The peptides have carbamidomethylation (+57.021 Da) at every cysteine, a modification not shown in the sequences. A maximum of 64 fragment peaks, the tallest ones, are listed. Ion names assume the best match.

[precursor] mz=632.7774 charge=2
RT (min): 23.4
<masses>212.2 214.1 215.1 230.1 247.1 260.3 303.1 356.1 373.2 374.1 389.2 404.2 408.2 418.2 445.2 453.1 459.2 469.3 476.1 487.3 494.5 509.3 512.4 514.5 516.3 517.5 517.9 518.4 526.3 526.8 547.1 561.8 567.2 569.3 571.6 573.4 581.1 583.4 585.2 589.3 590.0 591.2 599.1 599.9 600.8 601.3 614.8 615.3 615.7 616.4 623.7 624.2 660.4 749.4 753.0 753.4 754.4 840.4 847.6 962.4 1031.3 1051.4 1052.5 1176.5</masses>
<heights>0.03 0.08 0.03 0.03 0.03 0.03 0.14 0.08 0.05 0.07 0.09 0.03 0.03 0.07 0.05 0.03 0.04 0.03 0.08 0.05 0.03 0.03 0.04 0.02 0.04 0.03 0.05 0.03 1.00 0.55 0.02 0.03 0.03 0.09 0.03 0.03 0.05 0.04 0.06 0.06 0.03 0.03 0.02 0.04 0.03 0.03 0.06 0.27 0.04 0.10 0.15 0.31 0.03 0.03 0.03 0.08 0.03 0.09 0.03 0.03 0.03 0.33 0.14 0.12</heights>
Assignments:
303.1	y2 +QR
418.2	y3 +D
753.4	y6 +GDY
840.4	y7 +S
1051.4	y9 +PN
526.3	y9²⁺
583.4	y10²⁺ +N
214.1	b2 +VN
569.3	b6
962.4	b9 +DYD
408.2	b4-NH3
624.2	p-H2O²⁺
754.4	y6 13C
1052.5	y9 13C
Top hit: VNPNSGDYDQR - 99%
Error: -6.1 ppm
Backbone bonds with an ion: 7 of 10
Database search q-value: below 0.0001
Protein: Cyclic nucleotide-binding domain-containing protein (AB1Y20_005341, A0AB34J339)
Taxon: Prymnesium parvum
Neutral mass: 1263.540 Da

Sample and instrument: Sample organism: Prymnesium parvum. Experimental condition: strain: 12B1; material: lyophilized cell pellet; extract: tryptic peptides (urea/SDS lysate). The protease used was trypsin. Acquisition: CID on Orbitrap Fusion. The fragment scans are low resolution (about ±0.5 m/z).